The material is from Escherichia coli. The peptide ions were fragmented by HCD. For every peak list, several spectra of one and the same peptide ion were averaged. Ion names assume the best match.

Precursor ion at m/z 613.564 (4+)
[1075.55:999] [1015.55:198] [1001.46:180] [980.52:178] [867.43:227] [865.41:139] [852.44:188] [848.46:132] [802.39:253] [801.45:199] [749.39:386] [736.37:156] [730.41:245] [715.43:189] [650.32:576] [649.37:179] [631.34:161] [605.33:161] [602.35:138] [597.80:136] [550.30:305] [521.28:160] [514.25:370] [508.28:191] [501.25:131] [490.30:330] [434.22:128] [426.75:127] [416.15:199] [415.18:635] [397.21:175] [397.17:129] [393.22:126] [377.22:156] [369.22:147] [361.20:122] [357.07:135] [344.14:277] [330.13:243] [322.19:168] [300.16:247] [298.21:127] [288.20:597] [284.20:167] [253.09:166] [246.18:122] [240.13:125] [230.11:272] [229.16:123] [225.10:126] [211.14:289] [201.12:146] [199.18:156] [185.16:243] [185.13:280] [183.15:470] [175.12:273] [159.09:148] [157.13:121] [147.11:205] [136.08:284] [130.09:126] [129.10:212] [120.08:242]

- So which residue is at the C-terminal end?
  R, that is, arginine.

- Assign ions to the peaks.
  175.12 = y1; 377.22 = y3; 490.30 = y4; 605.33 = y5; 736.37 = y6; 865.41 = y7; 1075.55 = y9; 802.39 = y13++; 185.13 = b2; 322.19 = b3; 393.22 = b4; 521.28 = b5; 650.32 = b6; 749.39 = b7; 848.46 = b8; 597.80 = y10-H2O++; 157.13 = a2; 416.15 = internal YDH; 136.08 = imm(Y)

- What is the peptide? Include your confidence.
  IAHAQEVVLYDHPLEMDLTTR (99%)

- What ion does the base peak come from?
  The ion at m/z 1075.55 is y9, corresponding to the last 9 residues (PLEMDLTTR), charge 1+.

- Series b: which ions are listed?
  b2, b3, b4, b5, b6, b7 and b8.